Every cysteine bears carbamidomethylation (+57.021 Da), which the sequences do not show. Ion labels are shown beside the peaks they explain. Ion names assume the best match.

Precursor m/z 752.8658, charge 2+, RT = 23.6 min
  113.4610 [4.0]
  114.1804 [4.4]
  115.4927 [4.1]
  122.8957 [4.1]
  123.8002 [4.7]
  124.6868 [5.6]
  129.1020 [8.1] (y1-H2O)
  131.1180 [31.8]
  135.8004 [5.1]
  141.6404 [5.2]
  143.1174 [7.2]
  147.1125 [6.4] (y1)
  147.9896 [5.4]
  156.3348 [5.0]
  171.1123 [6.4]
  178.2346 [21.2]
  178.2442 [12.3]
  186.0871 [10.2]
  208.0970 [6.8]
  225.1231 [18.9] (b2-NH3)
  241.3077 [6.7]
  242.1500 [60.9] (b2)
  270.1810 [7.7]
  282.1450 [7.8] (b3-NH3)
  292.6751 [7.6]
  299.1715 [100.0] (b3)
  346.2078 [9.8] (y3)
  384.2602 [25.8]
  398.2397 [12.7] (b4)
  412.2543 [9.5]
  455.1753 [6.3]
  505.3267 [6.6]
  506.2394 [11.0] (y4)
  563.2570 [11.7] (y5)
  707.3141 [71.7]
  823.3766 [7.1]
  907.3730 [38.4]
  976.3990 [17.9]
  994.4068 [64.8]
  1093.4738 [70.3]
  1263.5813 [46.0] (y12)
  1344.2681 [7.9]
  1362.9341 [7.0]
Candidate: LQGVVSWGDGCAQK
Posterior probability: 0.99
Formula: C64H101N19O21S
Theoretical neutral mass: 1503.7140 Da
Matched intensity: 37%
Backbone bonds with an ion: 7 of 13
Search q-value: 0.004
From protein: Serine protease 1 (PRSS1, P07477)
Location: 210-223
Organism: Homo sapiens
Termini: one end was not made by the enzyme
Order not fixed by the main ion series: L1-Q2, V5-D9, A12-Q13

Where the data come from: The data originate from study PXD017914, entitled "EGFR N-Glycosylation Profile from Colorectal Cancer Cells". The material is from Homo sapiens. Sample conditions: material: EGFR immunoprecipitate from colorectal cancer cells (in-gel digest); extract: EGFR immunoprecipitation, ~170 kDa gel band. Protease for the digest: trypsin. Fragmentation was carried out by HCD, with Orbitrap Fusion as the instrument.